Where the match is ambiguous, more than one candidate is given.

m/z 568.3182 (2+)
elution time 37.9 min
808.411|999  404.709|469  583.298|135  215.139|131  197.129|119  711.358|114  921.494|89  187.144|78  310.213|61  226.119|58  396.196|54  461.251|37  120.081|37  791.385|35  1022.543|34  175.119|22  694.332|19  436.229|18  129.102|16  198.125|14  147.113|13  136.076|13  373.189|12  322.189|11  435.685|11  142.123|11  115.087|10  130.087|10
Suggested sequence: LTIPQFNFR (99%)
PTMs: none; Elemental formula: C54H82N14O13; Precursor error: +2.9 ppm; Intensity explained: 97%; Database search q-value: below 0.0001; Species: Cellulophaga lytica; Measured neutral mass: 1134.622 Da; Residues whose order the peaks leave open: none
Fragment matches: 120.081: immonium F; 175.119: y1; 187.144: a2; 197.129: b2-H2O; 198.125: internal PQ-CO; 215.139: b2; 226.119: internal PQ; 310.213: b3-H2O; 322.189: y2; 373.189: internal PQF; 396.196: y6-NH3²⁺; 404.709: y6²⁺; 436.229: y3; 461.251: y7²⁺; 583.298: y4; 694.332: y5-NH3; 711.358: y5; 791.385: y6-NH3; 808.411: y6; 921.494: y7; 1022.543: y8

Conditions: The study's record names Cellulophaga lytica and Pseudosulfitobacter pseudonitzschiae. Recorded for this sample: material: cells from agar colonies; medium: RMAR agar (1.2% agar). Protease: trypsin. The measurements used Orbitrap Exploris 480 as the mass spectrometer and HCD for fragmentation.